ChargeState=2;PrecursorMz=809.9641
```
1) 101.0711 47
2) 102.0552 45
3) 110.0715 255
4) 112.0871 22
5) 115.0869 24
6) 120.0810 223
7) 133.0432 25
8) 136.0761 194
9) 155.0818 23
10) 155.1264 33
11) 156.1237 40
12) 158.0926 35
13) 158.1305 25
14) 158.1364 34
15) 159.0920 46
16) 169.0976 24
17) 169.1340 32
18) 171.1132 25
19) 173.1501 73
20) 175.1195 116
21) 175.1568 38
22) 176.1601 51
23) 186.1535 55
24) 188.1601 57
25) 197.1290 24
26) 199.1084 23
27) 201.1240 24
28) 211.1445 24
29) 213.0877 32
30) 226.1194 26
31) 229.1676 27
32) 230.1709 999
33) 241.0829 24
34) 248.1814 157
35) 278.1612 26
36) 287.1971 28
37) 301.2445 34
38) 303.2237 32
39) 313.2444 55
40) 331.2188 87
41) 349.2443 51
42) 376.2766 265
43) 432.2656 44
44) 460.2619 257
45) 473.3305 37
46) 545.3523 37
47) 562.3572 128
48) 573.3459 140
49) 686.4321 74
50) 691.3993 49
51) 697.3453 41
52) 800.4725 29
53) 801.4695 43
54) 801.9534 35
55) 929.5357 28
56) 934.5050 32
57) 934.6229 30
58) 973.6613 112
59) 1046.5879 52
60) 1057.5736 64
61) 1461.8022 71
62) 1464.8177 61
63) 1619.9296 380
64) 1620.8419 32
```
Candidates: {"[+229.1629]-TEILNQEWK[+229.1629]": "99%"}
Modifications: a TMT 6/10/11-plex tag on the N-terminus and a TMT 6/10/11-plex tag on K9; Monoisotopic mass: 1617.9132 Da; Explained intensity: 46%; Backbone bonds with an ion: 8 of 8; Protein: Histone-lysine N-methyltransferase EZH2 (EZH2, Q15910); Residues: 53-61; Organism: Homo sapiens; Measured neutral mass: 1617.914 Da; Order not fixed by the main ion series: none
What each peak is: 376.2766 (y1) | 562.3572 (y2) | 691.3993 (y3) | 1046.5879 (y6) | 331.2188 (b1) | 460.2619 (b2) | 573.3459 (b3) | 686.4321 (b4) | 800.4725 (b5) | 1057.5736 (b7) | 303.2237 (a1) | 432.2656 (a2) | 545.3523 (a3) | 101.0711 (immonium Q) | 102.0552 (immonium E) | 159.0920 (immonium W) | 230.1709 (cleaved tag)

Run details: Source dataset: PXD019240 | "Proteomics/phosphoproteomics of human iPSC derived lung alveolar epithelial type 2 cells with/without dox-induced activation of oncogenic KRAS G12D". Sample source (organism): Homo sapiens. Experimental condition: strain: iPSC line with NKX2-1 GFP and SFTPC tdTomato reporters; material: iPSC-derived alveolar epithelial type 2 cells; genotype: doxycycline-inducible KRAS G12D in AAVS1; extract: whole proteome; tmt mix: doxycycline vs vehicle. The proteins had been digested by trypsin. Acquired on Q Exactive HF-X. The peak lists were processed by MaxQuant, which moves fragments of known charge to their 1+ m/z.